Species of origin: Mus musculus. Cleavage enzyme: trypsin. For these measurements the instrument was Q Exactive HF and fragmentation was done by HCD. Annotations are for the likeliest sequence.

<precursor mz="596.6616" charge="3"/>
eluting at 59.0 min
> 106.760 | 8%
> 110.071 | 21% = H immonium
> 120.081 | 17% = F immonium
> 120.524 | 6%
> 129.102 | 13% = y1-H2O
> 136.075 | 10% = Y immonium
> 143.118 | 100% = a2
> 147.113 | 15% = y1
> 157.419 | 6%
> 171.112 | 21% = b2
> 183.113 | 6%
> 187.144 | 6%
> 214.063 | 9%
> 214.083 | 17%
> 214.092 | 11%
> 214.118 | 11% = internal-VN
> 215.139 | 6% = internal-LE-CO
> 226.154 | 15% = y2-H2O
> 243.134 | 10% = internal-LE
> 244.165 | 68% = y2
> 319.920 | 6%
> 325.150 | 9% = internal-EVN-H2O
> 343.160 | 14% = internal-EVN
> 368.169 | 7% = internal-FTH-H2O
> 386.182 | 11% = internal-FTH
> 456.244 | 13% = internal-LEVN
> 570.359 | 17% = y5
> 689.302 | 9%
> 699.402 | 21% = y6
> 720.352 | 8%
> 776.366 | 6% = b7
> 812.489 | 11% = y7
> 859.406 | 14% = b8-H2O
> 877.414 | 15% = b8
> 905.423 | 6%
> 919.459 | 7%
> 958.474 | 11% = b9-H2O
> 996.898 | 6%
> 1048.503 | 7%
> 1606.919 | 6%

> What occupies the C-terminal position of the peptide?
Lysine, K.

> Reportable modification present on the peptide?
No, none to report.

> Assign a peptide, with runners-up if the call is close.
AVFTHYGTVLEVNIPK, confident

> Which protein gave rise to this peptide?
RNA-binding protein 28 (Rbm28, Q8CGC6), residues 132 to 147.